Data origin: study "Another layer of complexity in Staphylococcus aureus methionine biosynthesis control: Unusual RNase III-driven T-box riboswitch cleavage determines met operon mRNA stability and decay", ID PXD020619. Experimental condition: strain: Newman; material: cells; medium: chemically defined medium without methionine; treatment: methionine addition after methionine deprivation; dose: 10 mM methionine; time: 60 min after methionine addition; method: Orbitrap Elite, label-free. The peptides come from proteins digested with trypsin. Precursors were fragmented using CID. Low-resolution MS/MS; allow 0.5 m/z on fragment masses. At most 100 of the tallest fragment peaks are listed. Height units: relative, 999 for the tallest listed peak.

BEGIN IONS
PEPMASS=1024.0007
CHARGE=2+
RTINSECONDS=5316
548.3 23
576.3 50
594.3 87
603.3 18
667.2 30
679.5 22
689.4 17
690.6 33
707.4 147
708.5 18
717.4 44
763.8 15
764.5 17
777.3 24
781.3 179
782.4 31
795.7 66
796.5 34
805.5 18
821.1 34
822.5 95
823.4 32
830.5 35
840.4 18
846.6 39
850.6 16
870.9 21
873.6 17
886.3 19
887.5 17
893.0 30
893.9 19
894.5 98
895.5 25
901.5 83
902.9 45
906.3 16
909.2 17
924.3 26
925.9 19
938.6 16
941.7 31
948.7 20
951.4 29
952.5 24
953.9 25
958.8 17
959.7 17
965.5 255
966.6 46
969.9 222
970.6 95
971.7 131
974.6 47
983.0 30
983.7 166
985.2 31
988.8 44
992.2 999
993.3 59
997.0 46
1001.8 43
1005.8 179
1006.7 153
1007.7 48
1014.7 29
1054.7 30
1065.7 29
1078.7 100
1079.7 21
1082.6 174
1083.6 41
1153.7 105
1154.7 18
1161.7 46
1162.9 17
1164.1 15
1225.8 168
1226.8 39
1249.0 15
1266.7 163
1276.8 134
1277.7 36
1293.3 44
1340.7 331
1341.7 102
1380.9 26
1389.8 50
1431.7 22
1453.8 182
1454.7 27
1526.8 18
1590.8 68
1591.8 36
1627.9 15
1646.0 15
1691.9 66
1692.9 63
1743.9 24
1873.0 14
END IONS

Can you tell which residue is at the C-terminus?
It is arginine (R).

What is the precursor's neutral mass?
Mass (neutral) 2045.987 Da, computed as (m/z − 1.00728) × 2.

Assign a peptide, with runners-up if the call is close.
1. NQITHIDFLAINM[Oxidation]SEER, probability 0.99

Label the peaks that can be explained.
y11: 1340.7
y8: 965.5
y12: 1453.8
y6: 781.3
b9: 1082.6
y10: 1225.8
b11: 1266.7
b6: 707.4
b10: 1153.7
y11 M+1: 1341.7
y9: 1078.7
y7: 894.5
b7: 822.5
b5: 594.3
y13: 1590.8
y14: 1691.9
y14 M+1: 1692.9
b5-H2O: 576.3
y8 M+1: 966.6
b9 M+1: 1083.6
y14²⁺: 846.6
y10 M+1: 1226.8
y13 M+1: 1591.8
b7 M+1: 823.4
y6 M+1: 782.4
y5: 667.2
a9: 1054.7
b9-NH3: 1065.7
y12 M+1: 1454.7
b12: 1380.9
y7 M+1: 895.5
b15: 1743.9
a6: 679.5
y9 M+1: 1079.7
b10 M+1: 1154.7
b6 M+1: 708.5

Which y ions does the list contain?
y5, y6, y7, y8, y9, y10, y11, y12, y13 and y14.